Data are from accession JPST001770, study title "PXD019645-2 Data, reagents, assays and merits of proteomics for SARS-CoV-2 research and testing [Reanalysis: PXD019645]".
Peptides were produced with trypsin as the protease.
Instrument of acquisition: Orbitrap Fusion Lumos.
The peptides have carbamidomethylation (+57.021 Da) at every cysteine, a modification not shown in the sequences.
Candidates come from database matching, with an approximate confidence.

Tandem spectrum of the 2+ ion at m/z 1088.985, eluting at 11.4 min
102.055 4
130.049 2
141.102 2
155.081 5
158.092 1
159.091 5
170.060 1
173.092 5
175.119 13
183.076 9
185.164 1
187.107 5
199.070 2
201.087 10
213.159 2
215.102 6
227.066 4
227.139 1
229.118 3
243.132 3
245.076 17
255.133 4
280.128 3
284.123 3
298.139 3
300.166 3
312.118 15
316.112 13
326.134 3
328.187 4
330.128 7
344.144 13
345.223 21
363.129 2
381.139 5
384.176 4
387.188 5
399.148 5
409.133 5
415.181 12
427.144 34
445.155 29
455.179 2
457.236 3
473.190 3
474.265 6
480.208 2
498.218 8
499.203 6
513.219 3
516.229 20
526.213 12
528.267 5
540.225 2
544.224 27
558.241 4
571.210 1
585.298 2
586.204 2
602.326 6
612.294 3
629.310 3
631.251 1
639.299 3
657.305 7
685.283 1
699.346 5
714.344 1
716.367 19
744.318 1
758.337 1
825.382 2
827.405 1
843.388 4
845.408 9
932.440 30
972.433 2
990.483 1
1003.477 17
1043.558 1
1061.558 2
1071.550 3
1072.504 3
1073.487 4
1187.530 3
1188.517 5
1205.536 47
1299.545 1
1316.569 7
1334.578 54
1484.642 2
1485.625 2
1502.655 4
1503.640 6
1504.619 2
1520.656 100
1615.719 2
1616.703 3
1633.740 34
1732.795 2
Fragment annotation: 102.055 = a1; 158.092 = y1-NH3; 159.091 = imm. W; 173.092 = a2; 175.119 = y1; 183.076 = b2-H2O; 185.164 = int. VI-CO; 187.107 = int. DV-CO; 201.087 = b2; 213.159 = int. VI; 215.102 = int. DV; 227.066 = int. ED-H2O; 245.076 = int. ED; 312.118 = b3-H2O; 316.112 = int. AED; 326.134 = int. EDV-H2O; 328.187 = int. DVI; 330.128 = b3; 344.144 = int. EDV; 345.223 = y3; 415.181 = int. AEDV; 427.144 = b4-H2O; 445.155 = b4; 457.236 = y4-NH3; 474.265 = y4; 516.229 = a5; 526.213 = b5-H2O; 544.224 = b5; 585.298 = y5-NH3; 602.326 = y5; 629.310 = a6; 639.299 = b6-H2O; 657.305 = b6; 699.346 = y6-NH3; 716.367 = y6; 825.382 = b7-H2O; 827.405 = y7-H2O; 843.388 = b7; 845.408 = y7; 932.440 = y8; 972.433 = b8; 1003.477 = y9; 1072.504 = y10-H2O; 1073.487 = y10-NH3; 1187.530 = y11-H2O; 1188.517 = y11-NH3; 1205.536 = y11; 1316.569 = y12-H2O; 1334.578 = y12; 1502.655 = y13-H2O; 1503.640 = y13-NH3; 1520.656 = y13; 1615.719 = y14-H2O; 1616.703 = y14-NH3; 1633.740 = y14; 1732.795 = y15
Interpretation: EAEDVIWEDSASENQEGLR
ID confidence: confident
Modifications: none
Elemental formula: C90H137N25O38
Matched intensity: 85%
Bonds covered: 15 of 18
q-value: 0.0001
Observed mass: 2175.955 Da